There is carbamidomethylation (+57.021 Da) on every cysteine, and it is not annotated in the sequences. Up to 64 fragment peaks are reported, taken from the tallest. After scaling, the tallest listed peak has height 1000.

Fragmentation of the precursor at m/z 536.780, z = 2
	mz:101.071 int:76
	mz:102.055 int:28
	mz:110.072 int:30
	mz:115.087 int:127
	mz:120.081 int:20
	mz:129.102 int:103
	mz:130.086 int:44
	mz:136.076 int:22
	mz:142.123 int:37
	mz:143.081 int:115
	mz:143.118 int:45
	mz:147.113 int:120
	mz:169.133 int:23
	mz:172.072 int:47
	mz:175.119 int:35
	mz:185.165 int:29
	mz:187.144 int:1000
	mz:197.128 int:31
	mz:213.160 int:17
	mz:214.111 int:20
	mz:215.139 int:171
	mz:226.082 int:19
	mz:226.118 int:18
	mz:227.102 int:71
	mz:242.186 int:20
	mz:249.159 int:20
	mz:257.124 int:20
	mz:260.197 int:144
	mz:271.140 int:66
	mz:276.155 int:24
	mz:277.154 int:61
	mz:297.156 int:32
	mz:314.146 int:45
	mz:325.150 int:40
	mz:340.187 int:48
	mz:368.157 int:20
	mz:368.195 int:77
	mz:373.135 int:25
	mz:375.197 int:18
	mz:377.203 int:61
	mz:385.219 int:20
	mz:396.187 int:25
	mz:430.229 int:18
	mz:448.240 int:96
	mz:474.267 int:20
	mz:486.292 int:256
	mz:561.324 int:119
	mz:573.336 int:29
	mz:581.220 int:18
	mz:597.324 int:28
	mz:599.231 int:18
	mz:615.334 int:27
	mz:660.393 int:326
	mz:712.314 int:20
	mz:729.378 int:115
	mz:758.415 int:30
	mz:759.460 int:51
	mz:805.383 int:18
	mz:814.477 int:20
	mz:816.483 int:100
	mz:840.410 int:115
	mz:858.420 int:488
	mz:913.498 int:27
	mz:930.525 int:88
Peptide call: TIENEPEIK
Conf.: very strong
Not ruled out: n/a
Molecular formula: C46H77N11O18
Cleavages seen: 6 of 8
Fragment matches:
m/z 187.144: a2
m/z 858.420: y7
m/z 486.292: y4
m/z 215.139: b2
m/z 260.197: y2
m/z 147.113: y1
m/z 729.378: y6
m/z 840.410: y7-H2O
m/z 129.102: y1-H2O
m/z 227.102: int(EP)
m/z 340.187: int(PEI)
m/z 130.086: y1-NH3
m/z 197.128: b2-H2O
m/z 597.324: y5-H2O
m/z 102.055: E immonium
m/z 615.334: y5
m/z 373.135: int(ENE)
m/z 242.186: y2-H2O

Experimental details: In terms of species, the sample is from Nicotiana benthamiana. The sample: material: leaf; extract: streptavidin-enriched biotinylated proteins; treatment: biotin labelling; method: Q Exactive HF, top7; pooled peak list. The peptides result from digestion with trypsin. Note that fragments of known charge are reported as if singly charged.